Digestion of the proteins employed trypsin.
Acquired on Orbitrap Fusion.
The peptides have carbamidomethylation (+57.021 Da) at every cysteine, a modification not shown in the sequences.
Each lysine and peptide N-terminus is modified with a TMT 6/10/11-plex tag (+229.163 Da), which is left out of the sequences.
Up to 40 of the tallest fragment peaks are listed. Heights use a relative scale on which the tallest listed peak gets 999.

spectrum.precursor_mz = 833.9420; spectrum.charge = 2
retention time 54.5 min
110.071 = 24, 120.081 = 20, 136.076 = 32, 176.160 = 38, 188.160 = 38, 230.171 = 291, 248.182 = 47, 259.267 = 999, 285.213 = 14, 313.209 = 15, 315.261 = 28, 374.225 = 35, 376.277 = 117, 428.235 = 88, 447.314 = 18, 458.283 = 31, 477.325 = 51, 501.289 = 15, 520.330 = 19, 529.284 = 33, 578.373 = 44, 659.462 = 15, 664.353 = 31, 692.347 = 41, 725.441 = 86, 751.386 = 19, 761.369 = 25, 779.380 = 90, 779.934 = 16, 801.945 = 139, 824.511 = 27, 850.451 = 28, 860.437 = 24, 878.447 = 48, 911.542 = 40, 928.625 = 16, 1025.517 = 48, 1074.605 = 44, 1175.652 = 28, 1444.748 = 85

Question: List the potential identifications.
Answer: M(ox)DTYSVFTTK
Est. probability: 0.99
Other candidates: none

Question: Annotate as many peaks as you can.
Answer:
376.277 → y1
477.325 → y2
578.373 → y3
725.441 → y4
824.511 → y5
911.542 → y6
1074.605 → y7
1175.652 → y8
428.235 → b2-CH4SO
529.284 → b3-CH4SO
692.347 → b4-CH4SO
779.380 → b5-CH4SO
878.447 → b6-CH4SO
1025.517 → b7-CH4SO
801.945 → precursor-CH4SO^2
120.081 → imm F
136.076 → imm Y
230.171 → whole tag